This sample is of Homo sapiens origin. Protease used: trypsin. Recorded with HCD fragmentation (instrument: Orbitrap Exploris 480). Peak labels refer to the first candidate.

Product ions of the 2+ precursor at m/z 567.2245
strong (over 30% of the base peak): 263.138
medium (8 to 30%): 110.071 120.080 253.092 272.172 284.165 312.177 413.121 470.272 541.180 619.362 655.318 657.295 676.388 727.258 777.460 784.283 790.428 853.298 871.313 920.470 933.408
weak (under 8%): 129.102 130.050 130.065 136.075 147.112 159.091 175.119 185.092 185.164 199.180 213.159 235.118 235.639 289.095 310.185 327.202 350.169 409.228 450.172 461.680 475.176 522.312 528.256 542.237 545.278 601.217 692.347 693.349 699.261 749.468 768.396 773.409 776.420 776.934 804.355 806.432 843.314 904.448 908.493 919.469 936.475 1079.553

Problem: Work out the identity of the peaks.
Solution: 263.138 [y2] | 350.169 [y3] | 253.092 [b2] | 413.121 [b3] | 541.180 [b4] | 727.258 [b5] | 784.283 [b6] | 871.313 [b7] | 853.298 [b7-H2O] | 699.261 [a5] | 843.314 [a7] | 185.092 [int SP] | 289.095 [int C[Carbamidomethyl]Q] | 475.176 [int C[Carbamidomethyl]QW] | 110.071 [Imm-H] | 120.080 [Imm-F] | 159.091 [Imm-W]

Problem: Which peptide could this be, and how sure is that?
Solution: DHC[Carbamidomethyl]QWGSPF [0.99]

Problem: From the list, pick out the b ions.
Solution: b2, b3, b4, b5, b6 and b7.

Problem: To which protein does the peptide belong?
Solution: CB1 cannabinoid receptor-interacting protein 1 (CNRIP1, Q96F85), residues 132 to 140.

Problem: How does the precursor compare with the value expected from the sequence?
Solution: The error is -4.6 ppm, given a calculated m/z of 567.2271.